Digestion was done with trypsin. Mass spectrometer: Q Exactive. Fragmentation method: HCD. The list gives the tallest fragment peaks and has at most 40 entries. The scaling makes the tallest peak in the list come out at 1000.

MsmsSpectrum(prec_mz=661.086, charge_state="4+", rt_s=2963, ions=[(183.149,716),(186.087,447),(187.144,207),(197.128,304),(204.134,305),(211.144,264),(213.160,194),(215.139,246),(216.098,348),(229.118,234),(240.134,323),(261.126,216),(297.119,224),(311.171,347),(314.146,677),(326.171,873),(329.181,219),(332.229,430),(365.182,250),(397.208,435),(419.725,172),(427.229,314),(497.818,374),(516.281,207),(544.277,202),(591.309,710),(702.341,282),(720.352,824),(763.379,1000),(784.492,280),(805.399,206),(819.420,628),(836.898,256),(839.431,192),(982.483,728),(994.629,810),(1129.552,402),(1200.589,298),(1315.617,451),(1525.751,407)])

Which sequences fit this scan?
ANQLSQLTLM[+15.9949]PLDAFYVEGSDKGK, almost certain, 99%

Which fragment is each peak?
183.149,internal PL-CO
186.087,b(2)
187.144,internal LT-CO
197.128,internal LT-H2O
204.134,y(2)
211.144,internal PL
215.139,internal LT
216.098,internal SQ
229.118,internal LD
261.126,internal LM[+15.9949]
297.119,b(3)-NH3
311.171,internal QLS-H2O
314.146,b(3)
326.171,internal PLD
329.181,internal QLS
332.229,y(3)
397.208,internal PLDA
427.229,b(4)
516.281,y(5)-H2O
544.277,internal PLDAF
591.309,y(6)
702.341,y(7)-H2O
720.352,y(7)
763.379,y(14)++
819.420,y(8)
836.898,y(15)++
839.431,b(8)-NH3
982.483,y(9)
1129.552,y(10)
1200.589,y(11)
1315.617,y(12)
1525.751,y(14)

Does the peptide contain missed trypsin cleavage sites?
1, located after K22.

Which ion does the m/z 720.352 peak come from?
Identity of m/z 720.352: y(7) - the last 7 residues (EGSDKGK), charge 1+.

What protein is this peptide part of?
Cytochrome c (VSAL_II0462, B6ER86), residues 71 to 94.

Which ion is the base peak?
m/z 763.379 = y(14)++; the last 14 residues (PLDAFYVEGSDKGK), charge 2+.